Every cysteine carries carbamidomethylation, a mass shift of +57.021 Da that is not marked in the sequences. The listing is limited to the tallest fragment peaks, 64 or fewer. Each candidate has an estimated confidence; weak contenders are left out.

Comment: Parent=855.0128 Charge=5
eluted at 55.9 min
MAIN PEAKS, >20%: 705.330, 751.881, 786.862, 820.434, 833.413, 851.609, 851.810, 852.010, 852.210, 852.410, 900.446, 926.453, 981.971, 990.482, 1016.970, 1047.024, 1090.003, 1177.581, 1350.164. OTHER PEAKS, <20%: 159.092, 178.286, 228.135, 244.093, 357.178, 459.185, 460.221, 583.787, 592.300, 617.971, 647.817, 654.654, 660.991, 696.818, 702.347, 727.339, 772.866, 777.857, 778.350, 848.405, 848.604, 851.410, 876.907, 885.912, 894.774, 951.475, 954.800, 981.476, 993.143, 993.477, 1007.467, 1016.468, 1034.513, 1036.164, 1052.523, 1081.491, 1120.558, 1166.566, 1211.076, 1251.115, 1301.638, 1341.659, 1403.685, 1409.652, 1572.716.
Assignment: INELAHAAMTNQDYPTFNFLQWYVSEQHEEEKLFK (0.99)
Modifications: none | Calculated monoisotopic mass: 4270.0106 Da | Precursor mass error: +4.0 ppm | Bond coverage: 19 of 34 | Organism: Escherichia coli | Residues whose order the peaks leave open: I1-N2, L4-A8, S25-K35
Identified fragments:
900.446	y21³⁺
926.453	y14²⁺
990.482	y15²⁺
852.010	p-NH3⁵⁺ 2nd isotope
833.413	y13²⁺
851.810	p-NH3⁵⁺ isotope
1350.164	y21²⁺
705.330	b13²⁺
852.210	p-NH3⁵⁺ 3rd isotope
1047.024	y16²⁺
786.862	b14²⁺
1090.003	b19²⁺
981.971	y15-NH3²⁺
1016.970	b18²⁺ isotope
751.881	y12²⁺
851.609	p-NH3⁵⁺
820.434	b8
1177.581	y18²⁺
951.475	b9
993.477	y23³⁺ isotope
702.347	y11²⁺
954.800	y22³⁺
1016.468	b18²⁺
1572.716	b14
647.817	b12²⁺
696.818	b13-NH3²⁺
460.221	int(PTFN)
159.092	immonium W
1120.558	y17²⁺
1301.638	y20²⁺
1409.652	b13
1251.115	y19²⁺
1052.523	b10
778.350	b14-NH3²⁺
1341.659	y21-NH3²⁺
1081.491	b19-NH3²⁺
228.135	b2
993.143	y23³⁺
1166.566	b11
357.178	b3
885.912	b16²⁺
876.907	b16-H2O²⁺
1034.513	b10-H2O
851.410	p-H2O⁵⁺
583.787	b11²⁺
777.857	b14-H2O²⁺
459.185	int(TNQD)
1403.685	y11
244.093	int(NE)
617.971	y14³⁺
981.476	y15-H2O²⁺
1007.467	b18-H2O²⁺

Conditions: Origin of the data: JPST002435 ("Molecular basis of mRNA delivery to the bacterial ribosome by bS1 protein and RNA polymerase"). Origin (species): Escherichia coli. Sample details: fraction: peptide SEC fraction 6. Enzyme: trypsin. Which instrument and fragmentation? Orbitrap Fusion Lumos and HCD.